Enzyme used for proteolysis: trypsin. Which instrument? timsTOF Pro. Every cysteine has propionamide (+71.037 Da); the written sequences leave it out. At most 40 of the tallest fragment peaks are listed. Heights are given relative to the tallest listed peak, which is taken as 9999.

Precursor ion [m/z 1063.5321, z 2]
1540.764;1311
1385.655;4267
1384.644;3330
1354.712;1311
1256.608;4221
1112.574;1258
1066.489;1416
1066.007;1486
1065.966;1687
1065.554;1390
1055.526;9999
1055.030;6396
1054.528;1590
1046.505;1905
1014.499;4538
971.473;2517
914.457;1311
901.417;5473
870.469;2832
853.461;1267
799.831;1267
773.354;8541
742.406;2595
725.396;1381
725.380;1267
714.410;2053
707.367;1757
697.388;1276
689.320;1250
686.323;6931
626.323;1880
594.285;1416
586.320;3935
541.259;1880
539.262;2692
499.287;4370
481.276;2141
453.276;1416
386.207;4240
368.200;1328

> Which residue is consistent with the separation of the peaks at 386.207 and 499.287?
Here the gap is 113.080, a match for leucine or isoleucine (L/I) with its residue mass of 113.084.

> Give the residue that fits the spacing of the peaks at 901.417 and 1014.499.
They sit 113.082 apart, and that matches leucine or isoleucine (L/I) (residue mass 113.084).

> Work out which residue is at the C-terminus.
Residue: arginine (R).

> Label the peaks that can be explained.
[(539.262, "y4"), (686.323, "y5 +F"), (773.354, "y6 +S"), (901.417, "y7 +Q"), (1014.499, "y8 +L"), (1256.608, "y10 +NQ"), (1384.644, "y11 +Q"), (1540.764, "y13 +GV"), (914.457, "y16^2+ +SLS"), (971.473, "y17^2+ +N"), (386.207, "b4"), (499.287, "b5 +L"), (586.320, "b6 +S"), (742.406, "b8 +GV"), (870.469, "b9 +Q"), (1112.574, "b11 +NQ"), (368.200, "b4-H2O"), (481.276, "b5-H2O"), (626.323, "b7-NH3"), (725.380, "b8-NH3"), (714.410, "a8"), (1054.528, "precursor-H2O^2+"), (1055.030, "precursor-NH3^2+"), (1055.526, "precursor-NH3^2+ isotope"), (1385.655, "y11 isotope")]

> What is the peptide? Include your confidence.
LANSLSGVQNQLQSFNSYR (99%)

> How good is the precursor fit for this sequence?
The calculated m/z is 1063.5349, so the error is -2.6 ppm.

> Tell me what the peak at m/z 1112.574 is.
m/z 1112.574 is due to b11, that is, the first 11 residues (LANSLSGVQNQ), charge 1+.